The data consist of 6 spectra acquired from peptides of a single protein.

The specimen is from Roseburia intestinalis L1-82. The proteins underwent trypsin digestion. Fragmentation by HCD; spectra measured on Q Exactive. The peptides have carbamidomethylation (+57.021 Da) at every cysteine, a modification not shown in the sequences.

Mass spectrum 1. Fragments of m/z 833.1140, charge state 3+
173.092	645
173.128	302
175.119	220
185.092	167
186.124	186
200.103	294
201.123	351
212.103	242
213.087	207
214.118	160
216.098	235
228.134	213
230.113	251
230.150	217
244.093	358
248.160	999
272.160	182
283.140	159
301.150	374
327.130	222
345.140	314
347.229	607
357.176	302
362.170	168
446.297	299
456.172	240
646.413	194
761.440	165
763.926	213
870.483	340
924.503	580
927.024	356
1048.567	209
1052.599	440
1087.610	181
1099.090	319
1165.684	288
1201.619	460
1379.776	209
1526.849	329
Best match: TAQTNELNVFDVLKYDTVVVTK
Reliability: 0.99
Fragment matches:
173.092	645	b(2)
173.128	302	int(TV-CO)
175.119	220	?
185.092	167	?
186.124	186	int(NV-CO)
200.103	294	int(AQ)
201.123	351	int(TV)
212.103	242	int(QT-H2O)
213.087	207	?
214.118	160	int(NV)
216.098	235	int(TN)
228.134	213	int(LN)
230.113	251	int(QT)
230.150	217	y(2)-H2O
244.093	358	int(NE)
248.160	999	y(2)
272.160	182	?
283.140	159	b(3)-H2O
301.150	374	b(3)
327.130	222	int(TNE-H2O)
345.140	314	int(TNE)
347.229	607	y(3)
357.176	302	int(NEL)
362.170	168	int(VFD)
446.297	299	y(4)
456.172	240	?
646.413	194	y(6)
761.440	165	y(7)
763.926	213	y(13)^2
870.483	340	y(15)^2
924.503	580	y(8)
927.024	356	y(16)^2
1048.567	209	y(18)^2
1052.599	440	y(9)
1087.610	181	?
1099.090	319	y(19)^2
1165.684	288	y(10)
1201.619	460	?
1379.776	209	y(12)
1526.849	329	y(13)

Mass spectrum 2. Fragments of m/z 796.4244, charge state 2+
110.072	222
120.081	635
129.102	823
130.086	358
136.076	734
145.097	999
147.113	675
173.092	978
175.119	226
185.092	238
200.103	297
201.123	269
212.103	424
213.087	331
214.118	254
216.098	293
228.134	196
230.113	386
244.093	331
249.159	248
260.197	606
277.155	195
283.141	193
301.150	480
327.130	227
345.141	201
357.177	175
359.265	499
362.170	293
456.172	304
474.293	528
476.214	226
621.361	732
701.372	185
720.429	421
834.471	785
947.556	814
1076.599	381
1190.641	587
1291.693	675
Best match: TAQTNELNVFDVLK
Reliability: 0.99
Fragment matches:
110.072	222	?
120.081	635	Imm-F
129.102	823	y(1)-H2O
130.086	358	y(1)-NH3
136.076	734	?
145.097	999	a(2)
147.113	675	y(1)
173.092	978	b(2)
175.119	226	?
185.092	238	?
200.103	297	int(AQ)
201.123	269	?
212.103	424	int(QT-H2O)
213.087	331	?
214.118	254	int(NV)
216.098	293	int(TN)
228.134	196	int(LN)
230.113	386	int(QT)
244.093	331	int(NE)
249.159	248	?
260.197	606	y(2)
277.155	195	?
283.141	193	b(3)-H2O
301.150	480	b(3)
327.130	227	int(TNE-H2O)
345.141	201	int(TNE)
357.177	175	int(NEL)
359.265	499	y(3)
362.170	293	int(VFD)
456.172	304	?
474.293	528	y(4)
476.214	226	int(NVFD)
621.361	732	y(5)
701.372	185	y(12)-H2O^2
720.429	421	y(6)
834.471	785	y(7)
947.556	814	y(8)
1076.599	381	y(9)
1190.641	587	y(10)
1291.693	675	y(11)

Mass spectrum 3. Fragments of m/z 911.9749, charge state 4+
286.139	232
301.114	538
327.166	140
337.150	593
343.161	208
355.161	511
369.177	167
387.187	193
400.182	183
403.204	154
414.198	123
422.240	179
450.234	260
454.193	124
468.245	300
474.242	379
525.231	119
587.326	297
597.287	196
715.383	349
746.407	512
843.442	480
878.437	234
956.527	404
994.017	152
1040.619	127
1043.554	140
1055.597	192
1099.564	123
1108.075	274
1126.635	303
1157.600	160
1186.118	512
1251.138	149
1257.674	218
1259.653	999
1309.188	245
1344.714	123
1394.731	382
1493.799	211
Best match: EVGSLELNDAVFGVEVNEHLVHMAVLQQLANNR
Reliability: 0.99
Fragment matches:
286.139	232	b(3)
301.114	538	int(NDA)
327.166	140	?
337.150	593	?
343.161	208	int(LND)
355.161	511	b(4)-H2O
369.177	167	?
387.187	193	int(GSLE)
400.182	183	int(NDAV)
403.204	154	y(3)
414.198	123	int(LNDA)
422.240	179	?
450.234	260	?
454.193	124	?
468.245	300	b(5)-H2O
474.242	379	y(4)
525.231	119	?
587.326	297	y(5)
597.287	196	b(6)-H2O
715.383	349	y(6)
746.407	512	?
843.442	480	y(7)
878.437	234	?
956.527	404	y(8)
994.017	152	y(17)^2
1040.619	127	?
1043.554	140	y(18)^2
1055.597	192	y(9)
1099.564	123	y(19)-NH3^2
1108.075	274	y(19)^2
1126.635	303	y(10)
1157.600	160	y(20)^2
1186.118	512	y(21)^2
1251.138	149	y(22)-NH3^2
1257.674	218	y(11)
1259.653	999	y(22)^2
1309.188	245	y(23)^2
1344.714	123	y(24)^2
1394.731	382	y(12)
1493.799	211	y(13)

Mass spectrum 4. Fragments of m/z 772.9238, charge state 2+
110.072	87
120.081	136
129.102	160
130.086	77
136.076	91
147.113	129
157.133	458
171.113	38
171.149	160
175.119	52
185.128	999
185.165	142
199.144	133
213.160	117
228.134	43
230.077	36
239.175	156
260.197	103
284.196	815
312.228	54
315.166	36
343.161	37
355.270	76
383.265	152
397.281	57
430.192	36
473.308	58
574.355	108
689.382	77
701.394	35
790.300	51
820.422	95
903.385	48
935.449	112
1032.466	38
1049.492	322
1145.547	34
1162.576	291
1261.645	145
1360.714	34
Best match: ALVVLNDMDTNVIK
Reliability: 0.99
Fragment matches:
110.072	87	?
120.081	136	?
129.102	160	y(1)-H2O
130.086	77	y(1)-NH3
136.076	91	?
147.113	129	y(1)
157.133	458	a(2)
171.113	38	?
171.149	160	int(VV-CO)
175.119	52	?
185.128	999	b(2)
185.165	142	int(LV-CO)
199.144	133	int(VV)
213.160	117	int(LV)
228.134	43	int(LN)
230.077	36	int(ND)
239.175	156	?
260.197	103	y(2)
284.196	815	b(3)
312.228	54	int(LVV)
315.166	36	int(TNV)
343.161	37	int(LND)
355.270	76	a(4)
383.265	152	b(4)
397.281	57	?
430.192	36	int(DTNV)
473.308	58	y(4)
574.355	108	y(5)
689.382	77	y(6)
701.394	35	?
790.300	51	?
820.422	95	y(7)
903.385	48	?
935.449	112	y(8)
1032.466	38	y(9)-NH3
1049.492	322	y(9)
1145.547	34	y(10)-NH3
1162.576	291	y(10)
1261.645	145	y(11)
1360.714	34	y(12)

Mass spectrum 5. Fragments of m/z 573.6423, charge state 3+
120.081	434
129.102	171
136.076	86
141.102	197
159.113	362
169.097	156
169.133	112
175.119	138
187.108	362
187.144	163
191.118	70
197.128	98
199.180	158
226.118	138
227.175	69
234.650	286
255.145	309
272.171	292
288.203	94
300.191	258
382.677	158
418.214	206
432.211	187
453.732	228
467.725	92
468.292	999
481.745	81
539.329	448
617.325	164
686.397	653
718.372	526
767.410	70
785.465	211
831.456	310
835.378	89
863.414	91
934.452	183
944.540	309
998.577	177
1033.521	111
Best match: APQWTHGGVVFAPVPR
Reliability: 0.99
Fragment matches:
120.081	434	Imm-F
129.102	171	?
136.076	86	?
141.102	197	a(2)
159.113	362	?
169.097	156	b(2)
169.133	112	int(PV-CO)
175.119	138	y(1)
187.108	362	?
187.144	163	?
191.118	70	?
197.128	98	int(PV)
199.180	158	?
226.118	138	int(PQ)
227.175	69	?
234.650	286	y(4)^2
255.145	309	y(2)-NH3
272.171	292	y(2)
288.203	94	?
300.191	258	?
382.677	158	?
418.214	206	?
432.211	187	?
453.732	228	?
467.725	92	b(9)^2
468.292	999	y(4)
481.745	81	?
539.329	448	y(5)
617.325	164	?
686.397	653	y(6)
718.372	526	?
767.410	70	?
785.465	211	y(7)
831.456	310	?
835.378	89	b(8)
863.414	91	?
934.452	183	b(9)
944.540	309	?
998.577	177	y(10)
1033.521	111	b(10)

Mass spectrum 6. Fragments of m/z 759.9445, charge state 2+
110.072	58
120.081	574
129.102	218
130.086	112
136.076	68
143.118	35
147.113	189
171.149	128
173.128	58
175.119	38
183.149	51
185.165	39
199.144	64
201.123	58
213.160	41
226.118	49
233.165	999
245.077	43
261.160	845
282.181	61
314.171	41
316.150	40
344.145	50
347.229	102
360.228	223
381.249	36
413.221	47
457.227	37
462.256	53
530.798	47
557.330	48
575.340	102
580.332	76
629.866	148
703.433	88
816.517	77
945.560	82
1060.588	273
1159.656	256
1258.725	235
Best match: FIVVDELKLDSIK
Reliability: 0.99
Fragment matches:
110.072	58	?
120.081	574	Imm-F
129.102	218	y(1)-H2O
130.086	112	y(1)-NH3
136.076	68	?
143.118	35	?
147.113	189	y(1)
171.149	128	int(VV-CO)
173.128	58	int(SI-CO)
175.119	38	?
183.149	51	?
185.165	39	int(IV-CO)
199.144	64	int(VV)
201.123	58	int(SI)
213.160	41	int(IV)
226.118	49	?
233.165	999	a(2)
245.077	43	int(DE)
261.160	845	b(2)
282.181	61	?
314.171	41	int(VVD)
316.150	40	int(LDS)
344.145	50	int(VDE)
347.229	102	y(3)
360.228	223	b(3)
381.249	36	?
413.221	47	?
457.227	37	int(VDEL)
462.256	53	y(4)
530.798	47	y(9)^2
557.330	48	y(5)-H2O
575.340	102	y(5)
580.332	76	y(10)^2
629.866	148	y(11)^2
703.433	88	y(6)
816.517	77	y(7)
945.560	82	y(8)
1060.588	273	y(9)
1159.656	256	y(10)
1258.725	235	y(11)

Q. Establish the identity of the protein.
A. Large ribosomal subunit protein uL4 (rplD, C7GD04).

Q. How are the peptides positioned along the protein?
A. EVGSLELNDAVFGVEVNEHLVHMAVLQQLANNR (13-45), APQWTHGGVVFAPVPR (80-95), FIVVDELKLDSIK (123-135), ALVVLNDMDTNVIK (151-164), TAQTNELNVFDVLK (174-187), TAQTNELNVFDVLKYDTVVVTK (174-195).

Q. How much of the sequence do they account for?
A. The peptides cover 98 of the 206 residues, i.e. 48%.